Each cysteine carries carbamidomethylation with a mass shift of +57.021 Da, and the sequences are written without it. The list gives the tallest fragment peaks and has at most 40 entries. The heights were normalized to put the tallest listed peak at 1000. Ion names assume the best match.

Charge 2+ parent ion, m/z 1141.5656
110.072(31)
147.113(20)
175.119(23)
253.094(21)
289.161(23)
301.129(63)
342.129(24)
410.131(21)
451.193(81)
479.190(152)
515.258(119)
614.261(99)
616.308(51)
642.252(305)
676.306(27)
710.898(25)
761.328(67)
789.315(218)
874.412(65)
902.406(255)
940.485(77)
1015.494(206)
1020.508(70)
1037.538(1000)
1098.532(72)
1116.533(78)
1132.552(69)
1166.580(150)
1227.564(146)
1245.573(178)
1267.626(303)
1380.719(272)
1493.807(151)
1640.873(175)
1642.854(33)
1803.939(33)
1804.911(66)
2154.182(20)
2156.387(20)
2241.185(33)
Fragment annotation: 175.119 -> y1 | 289.161 -> y2 | 515.258 -> y4 | 616.308 -> y5 | 940.485 -> y8 | 1037.538 -> y9 | 1166.580 -> y10 | 1267.626 -> y11 | 1380.719 -> y12 | 1493.807 -> y13 | 1640.873 -> y14 | 1803.939 -> y15 | 342.129 -> b3 | 479.190 -> b4 | 642.252 -> b5 | 789.315 -> b6 | 902.406 -> b7 | 1015.494 -> b8 | 1116.533 -> b9 | 1245.573 -> b10 | 1020.508 -> y9-NH3 | 1098.532 -> b9-H2O | 1227.564 -> b10-H2O | 451.193 -> a4 | 614.261 -> a5 | 761.328 -> a6 | 874.412 -> a7 | 1132.552 -> prec-H2O 2+ | 253.094 -> internal-DH | 301.129 -> internal-HY | 110.072 -> Imm-H
Assignment: PEDHYFLLTEPPLNTPENR, probability 0.99
Mods: none
Explained intensity: 95%
Backbone bonds with an ion: 13 of 18
Measured neutral mass: 2281.117 Da

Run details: The sample under study is from Homo sapiens. MS2 fragmentation method: HCD.